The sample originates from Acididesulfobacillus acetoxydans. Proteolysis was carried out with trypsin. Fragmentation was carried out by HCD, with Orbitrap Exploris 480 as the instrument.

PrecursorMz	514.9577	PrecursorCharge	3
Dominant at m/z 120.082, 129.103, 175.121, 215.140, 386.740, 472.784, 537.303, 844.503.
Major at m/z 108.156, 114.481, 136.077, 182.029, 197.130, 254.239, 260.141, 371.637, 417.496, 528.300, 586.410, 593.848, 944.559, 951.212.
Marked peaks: 175.121 is y1 | 215.140 is a2 | 386.740 is y7++ | 472.784 is y9++ | 528.300 is y10-H2O++ | 537.303 is y10++ | 586.410 is y5 | 593.848 is y11++ | 944.559 is y9
Top hit: ELNLETAADKVLAR
Probability correct: 90%
Mods: none; Elemental formula: C66H115N19O23; Monoisotopic mass: 1541.8413 Da; Share of listed intensity explained: 50%; Source protein: (2R)-sulfolactate sulfo-lyase subunit beta (DEACI_0052, A0A8S0WR55); Location: 342-355; Measured neutral mass: 1541.851 Da; Order not shown by the fragments: E1-N3, T6-A7, A8-D9, K10-A13